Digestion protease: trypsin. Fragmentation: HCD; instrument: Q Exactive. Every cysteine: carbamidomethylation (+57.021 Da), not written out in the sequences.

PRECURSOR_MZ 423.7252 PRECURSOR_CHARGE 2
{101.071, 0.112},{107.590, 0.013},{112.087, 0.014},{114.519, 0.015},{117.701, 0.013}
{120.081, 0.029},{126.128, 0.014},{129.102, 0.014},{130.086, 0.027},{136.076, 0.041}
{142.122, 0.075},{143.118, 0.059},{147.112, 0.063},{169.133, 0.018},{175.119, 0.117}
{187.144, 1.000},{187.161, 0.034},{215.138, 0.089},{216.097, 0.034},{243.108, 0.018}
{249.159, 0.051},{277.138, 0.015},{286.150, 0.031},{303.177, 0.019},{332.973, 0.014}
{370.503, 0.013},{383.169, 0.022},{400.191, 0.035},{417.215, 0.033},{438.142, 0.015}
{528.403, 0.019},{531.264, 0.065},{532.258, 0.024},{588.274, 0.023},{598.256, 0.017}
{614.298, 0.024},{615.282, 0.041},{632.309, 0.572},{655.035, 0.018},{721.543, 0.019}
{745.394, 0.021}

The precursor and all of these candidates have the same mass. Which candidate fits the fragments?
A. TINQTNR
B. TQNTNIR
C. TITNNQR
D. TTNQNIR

Option: C; peptide: TITNNQR. Match counts for b and y ions: 4 for A, 2 for B, 7 for C and 2 for D.

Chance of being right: 99%
Fragment matches:
| m/z | ion |
|---|---|
| 187.144 | a2 |
| 632.309 | y5 |
| 175.119 | y1 |
| 101.071 | Imm-Q |
| 215.138 | b2 |
| 531.264 | y4 |
| 615.282 | y5-NH3 |
| 400.191 | y3-NH3 |
| 216.097 | int(TN) |
| 417.215 | y3 |
| 286.150 | y2-NH3 |
| 614.298 | y5-H2O |
| 745.394 | y6 |
| 303.177 | y2 |
| 243.108 | int(NQ) |
| 112.087 | Imm-R-NH3 |